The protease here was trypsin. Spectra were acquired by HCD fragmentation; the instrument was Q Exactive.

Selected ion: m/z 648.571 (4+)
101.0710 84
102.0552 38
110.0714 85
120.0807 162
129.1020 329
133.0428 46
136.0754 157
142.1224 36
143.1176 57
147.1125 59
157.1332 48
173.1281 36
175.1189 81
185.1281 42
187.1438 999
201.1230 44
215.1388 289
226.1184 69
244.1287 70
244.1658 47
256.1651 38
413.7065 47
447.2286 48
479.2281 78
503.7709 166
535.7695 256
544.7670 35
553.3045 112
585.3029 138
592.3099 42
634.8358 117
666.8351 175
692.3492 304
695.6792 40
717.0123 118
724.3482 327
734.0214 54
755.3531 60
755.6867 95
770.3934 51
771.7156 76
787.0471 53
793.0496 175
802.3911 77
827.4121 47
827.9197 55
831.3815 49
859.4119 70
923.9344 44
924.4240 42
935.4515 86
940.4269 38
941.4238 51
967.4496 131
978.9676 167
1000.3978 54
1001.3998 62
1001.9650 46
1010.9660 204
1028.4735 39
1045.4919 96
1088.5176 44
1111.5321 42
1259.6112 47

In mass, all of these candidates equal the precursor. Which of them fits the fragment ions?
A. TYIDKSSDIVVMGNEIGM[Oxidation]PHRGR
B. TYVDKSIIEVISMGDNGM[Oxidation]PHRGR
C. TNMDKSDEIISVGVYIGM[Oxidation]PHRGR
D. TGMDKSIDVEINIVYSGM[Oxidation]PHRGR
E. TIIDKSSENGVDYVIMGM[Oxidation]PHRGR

E fits best. Ion matches (b and y): 2 for A, 2 for B, 2 for C, 2 for D and 17 for E.

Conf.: fairly high
Lower-ranked matches: TIIDKSSENGVDYVIM[Oxidation]GMPHRGR (very low)
Peak identities for the first candidate: 102.0552 -> imm(E) | 110.0714 -> imm(H) | 136.0754 -> imm(Y) | 175.1189 -> y1 | 187.1438 -> a2 | 215.1388 -> b2 | 244.1287 -> int. DK | 413.7065 -> y7^2+ | 447.2286 -> y8-CH4SO^2+ | 479.2281 -> y8^2+ | 503.7709 -> y9-CH4SO^2+ | 535.7695 -> y9^2+ | 553.3045 -> y10-CH4SO^2+ | 585.3029 -> y10^2+ | 634.8358 -> y11-CH4SO^2+ | 666.8351 -> y11^2+ | 692.3492 -> y12-CH4SO^2+ | 717.0123 -> y19^3+ | 724.3482 -> y12^2+ | 755.3531 -> y20^3+ | 755.6867 -> y20^3+ M+1 | 770.3934 -> y14-CH4SO^2+ | 793.0496 -> y21^3+ | 802.3911 -> y14^2+ | 827.4121 -> y15-CH4SO^2+ | 827.9197 -> y15-CH4SO^2+ M+1 | 859.4119 -> y15^2+ | 923.9344 -> y16^2+ | 935.4515 -> y17-CH4SO^2+ | 940.4269 -> y8-NH3 | 967.4496 -> y17^2+ | 978.9676 -> y18-CH4SO^2+ | 1001.9650 -> y18-H2O^2+ | 1010.9660 -> y18^2+ | 1259.6112 -> b12